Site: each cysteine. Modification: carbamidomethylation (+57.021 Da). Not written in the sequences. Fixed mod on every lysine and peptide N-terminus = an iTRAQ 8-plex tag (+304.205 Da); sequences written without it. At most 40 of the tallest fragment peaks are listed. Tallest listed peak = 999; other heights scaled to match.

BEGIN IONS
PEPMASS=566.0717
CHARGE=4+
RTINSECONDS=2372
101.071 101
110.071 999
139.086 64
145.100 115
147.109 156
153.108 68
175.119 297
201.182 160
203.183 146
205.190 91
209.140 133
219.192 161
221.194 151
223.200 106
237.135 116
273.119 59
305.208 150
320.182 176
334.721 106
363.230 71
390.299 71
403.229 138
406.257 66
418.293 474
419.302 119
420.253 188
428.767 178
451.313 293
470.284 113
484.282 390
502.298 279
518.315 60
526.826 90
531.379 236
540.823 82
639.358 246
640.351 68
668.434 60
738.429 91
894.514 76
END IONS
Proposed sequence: IIHGNQIATN(+0.98)GVVHVIDR
Estimated confidence: more likely than not
Competing matches: IIHGNQIATNGVVHVIDR at M+1, less likely
The 1 Da shift has two readings: isotope or deamidation.
Neutral mass: 2260.258 Da
Matched peaks for the first candidate: {"y1": 175.119, "y3": 403.229, "y4": 502.298, "y5": 639.358, "y5(2+)": 320.182, "y6": 738.429, "y8": 894.514, "b1": 418.293, "b2": 531.379, "b3": 668.434, "b3(2+)": 334.721, "b4(2+)": 363.230, "b5(2+)": 420.253, "b6(2+)": 484.282, "b7(2+)": 540.823, "y2-NH3": 273.119, "a1": 390.299, "int(VH-CO)": 209.140, "int(VH)": 237.135, "Imm-Q": 101.071, "Imm-H": 110.071}

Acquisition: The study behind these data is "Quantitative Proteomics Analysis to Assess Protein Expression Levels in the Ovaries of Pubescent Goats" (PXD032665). The analysed material came from Capra hircus. The study compares ovarian protein abundance between prepubertal and pubertal goats of an indigenous breed to find proteins linked to puberty onset. Left ovaries from three prepubertal and three pubertal goats were labelled with iTRAQ, pooled and analysed together by LC-MS/MS. Recorded for this sample: strain: Anhui white goat; material: ovary; itraq mix: prepubertal and pubertal ovaries. Digestion enzyme: trypsin. MS instrument: Q Exactive HF.